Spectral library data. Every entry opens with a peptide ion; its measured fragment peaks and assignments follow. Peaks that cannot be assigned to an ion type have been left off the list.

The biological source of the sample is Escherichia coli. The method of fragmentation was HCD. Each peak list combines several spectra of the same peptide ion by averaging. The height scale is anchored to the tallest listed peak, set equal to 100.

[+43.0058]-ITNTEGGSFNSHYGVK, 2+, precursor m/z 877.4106
120.081 11 imm(F)
129.102 80 a1+
130.086 14 y1-NH3+
136.076 7 imm(Y)
147.113 28 y1+
157.098 31 b1+
188.103 6 int. TN-CO
198.087 12 int. TN-H2O
216.098 47 int. TN
240.134 14 b2-H2O+
246.182 15 y2+
258.145 16 b2+
299.135 24 int. TNT-H2O
303.203 28 y3+
317.144 21 int. TNT
354.178 15 b3-H2O+
455.228 19 b4-H2O+
466.265 30 y4+
473.237 7 b4+
576.779 6 y11++
603.328 15 y5+
641.296 6 y12++
682.818 12 y13-H2O++
690.359 18 y6+
691.821 17 y13++
739.839 7 y14-H2O++
740.331 15 y14-NH3++
748.847 7 y14++
790.367 10 y15-H2O++
790.858 16 y15-NH3++
799.366 31 y15++
804.405 19 y7+
951.468 17 y8+
1038.507 21 y9+
1095.521 24 y10+
1135.505 12 y11-NH3+
1152.547 100 y11+
1263.585 11 y12-H2O+
1281.584 41 y12+
1382.630 22 y13+
How sure: 0.99

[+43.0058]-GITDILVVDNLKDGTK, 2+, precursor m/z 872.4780
129.103 16 y1-H2O+
130.086 8 y1-NH3+
147.113 12 y1+
186.124 19 a2+
199.180 5 int. IL-CO
214.119 73 b2+
217.082 6 int. TD
227.175 6 int. IL
230.077 27 int. DN
297.156 30 b3-H2O+
305.182 15 y3+
312.155 8 int. ITD-H2O
315.166 24 b3+
329.146 25 int. VDN
330.167 20 int. ITD
412.183 65 b4-H2O+
420.209 14 y4+
430.193 100 b4+
443.250 8 int. ITDI
515.284 12 a5+
543.276 74 b5+
544.803 5 y10++
548.305 17 y5+
601.344 7 y11++
656.362 30 b6+
657.886 6 y12++
661.390 8 y6+
755.435 5 b7+
765.922 8 y14++
775.430 24 y7+
890.458 40 y8+
971.517 7 y9-H2O+
989.526 77 y9+
1070.578 5 y10-H2O+
1088.594 81 y10+
1201.681 68 y11+
1314.765 13 y12+
1429.791 11 y13+
1530.838 6 y14+
How sure: 0.99